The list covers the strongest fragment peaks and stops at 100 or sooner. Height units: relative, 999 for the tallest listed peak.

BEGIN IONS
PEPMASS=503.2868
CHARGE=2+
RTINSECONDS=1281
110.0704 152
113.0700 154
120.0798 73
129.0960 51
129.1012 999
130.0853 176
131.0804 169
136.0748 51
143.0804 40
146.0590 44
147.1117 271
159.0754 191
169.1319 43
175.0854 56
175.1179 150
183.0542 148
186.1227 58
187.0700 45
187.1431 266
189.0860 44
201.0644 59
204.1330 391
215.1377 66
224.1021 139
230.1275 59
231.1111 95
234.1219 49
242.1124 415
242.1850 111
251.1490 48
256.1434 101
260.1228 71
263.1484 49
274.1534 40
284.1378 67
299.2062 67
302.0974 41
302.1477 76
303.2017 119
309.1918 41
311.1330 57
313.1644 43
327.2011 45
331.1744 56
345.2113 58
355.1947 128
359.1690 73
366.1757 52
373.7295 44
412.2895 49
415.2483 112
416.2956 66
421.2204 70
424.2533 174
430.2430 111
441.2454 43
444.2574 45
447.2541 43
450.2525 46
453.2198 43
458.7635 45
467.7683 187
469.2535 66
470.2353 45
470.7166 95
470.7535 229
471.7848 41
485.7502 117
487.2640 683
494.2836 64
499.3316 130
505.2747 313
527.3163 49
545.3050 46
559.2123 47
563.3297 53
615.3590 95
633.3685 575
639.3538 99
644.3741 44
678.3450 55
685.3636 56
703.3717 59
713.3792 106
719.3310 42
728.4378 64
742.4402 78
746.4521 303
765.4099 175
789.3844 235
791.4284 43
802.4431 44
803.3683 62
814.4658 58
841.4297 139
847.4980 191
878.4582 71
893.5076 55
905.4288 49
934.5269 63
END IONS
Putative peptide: ASTIKW(ox)VGK
Confidence: probable
Close rivals: none close
Molecular formula: C46H76N12O13
Mass error: -6.4 ppm
Intensity explained: 53%
Bond coverage: 8 of 8
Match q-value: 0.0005
Organism: Flavobacterium johnsoniae
Observed mass: 1004.559 Da
Stretches of unproven order: none
Labelled peaks: 129.1012 -> y1-H2O, 130.0853 -> y1-NH3, 131.0804 -> a2, 147.1117 -> y1, 159.0754 -> b2, 186.1227 -> y2-H2O, 204.1330 -> y2, 242.1124 -> b3-H2O, 260.1228 -> b3, 303.2017 -> y3, 355.1947 -> b4-H2O, 359.1690 -> internal-W(ox)VG, 373.7295 -> y6^2+, 415.2483 -> y7-H2O^2+, 424.2533 -> y7^2+, 430.2430 -> internal-KW(ox)V, 444.2574 -> internal-IKW(ox), 458.7635 -> y8-H2O^2+, 467.7683 -> y8^2+, 487.2640 -> y4-H2O, 494.2836 -> precursor-H2O^2+, 505.2747 -> y4, 545.3050 -> internal-TIKW(ox), 633.3685 -> y5, 685.3636 -> b6-H2O, 703.3717 -> b6, 746.4521 -> y6, 802.4431 -> b7, 847.4980 -> y7, 934.5269 -> y8

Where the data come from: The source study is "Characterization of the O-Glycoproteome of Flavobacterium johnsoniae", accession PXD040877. Organism: Flavobacterium johnsoniae UW101. The sample: strain: UW101; material: soluble fraction; extract: SDS-PAGE gel bands, trypsin digest. Proteins were digested with trypsin. Mass spectrometer: Orbitrap Fusion Lumos.